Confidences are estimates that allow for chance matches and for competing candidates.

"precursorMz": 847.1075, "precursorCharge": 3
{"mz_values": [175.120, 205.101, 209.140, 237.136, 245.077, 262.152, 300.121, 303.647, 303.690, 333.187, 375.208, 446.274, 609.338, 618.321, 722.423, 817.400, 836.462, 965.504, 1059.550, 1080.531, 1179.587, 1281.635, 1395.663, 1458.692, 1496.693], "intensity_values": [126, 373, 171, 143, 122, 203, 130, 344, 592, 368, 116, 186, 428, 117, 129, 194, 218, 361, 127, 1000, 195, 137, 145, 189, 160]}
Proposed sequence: AM(+15.99)GLESVLIITDTVDENLYLASR
Assignment confidence: moderate
Close rivals: TMGLDSVLIITDTVDENLYLASR - very low
Neutral mass: 2538.301 Da
Fragment annotation, assuming the first:
m/z 175.12: y(1)
m/z 262.15: y(2)
m/z 333.19: y(3)
m/z 446.27: y(4)
m/z 609.34: y(5)
m/z 722.42: y(6)
m/z 836.46: y(7)
m/z 965.50: y(8)
m/z 1080.53: y(9)
m/z 1179.59: y(10)
m/z 1395.66: y(12)
m/z 817.40: b(8)
m/z 245.08: int. DE

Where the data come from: The analysed material came from Burkholderia sp. H5.7(2011). Experimental condition: strain: SRS-46; genome: SAMN08567954; material: cells; treatment: uranyl nitrate; dose: 1000 µM uranium; time: 1 day; medium: 4 M medium with 0.04% yeast extract. enzyme=trypsin. What were the spectra measured on? Q Exactive.